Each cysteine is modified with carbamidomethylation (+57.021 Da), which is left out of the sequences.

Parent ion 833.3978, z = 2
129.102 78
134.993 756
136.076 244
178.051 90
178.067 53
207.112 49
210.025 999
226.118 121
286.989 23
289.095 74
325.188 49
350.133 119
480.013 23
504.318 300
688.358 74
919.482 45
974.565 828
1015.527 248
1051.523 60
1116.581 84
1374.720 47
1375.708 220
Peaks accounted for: 1015.527 -> y9 | 1116.581 -> y10 | 350.133 -> b3 | 129.102 -> y1-H2O | 207.112 -> a2 | 136.076 -> Imm-Y
Proposed peptides:
1. YADAETPTEVAEELK, low, 60%
Neutral mass: 1664.781 Da

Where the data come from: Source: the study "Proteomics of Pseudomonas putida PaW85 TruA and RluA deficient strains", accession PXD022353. The sample originates from Pseudomonas putida KT2440. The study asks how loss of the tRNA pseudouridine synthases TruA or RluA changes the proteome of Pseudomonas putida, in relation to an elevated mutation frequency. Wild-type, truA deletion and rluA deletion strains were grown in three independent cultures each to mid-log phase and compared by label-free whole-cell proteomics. Sample details: strain: PaW85 (KT2440 isogenic); material: whole cells; genotype: truA deletion; medium: M9 glucose + casamino acids; time: mid-log phase. The enzyme used for digestion was trypsin. Analysis was carried out on LTQ Orbitrap XL.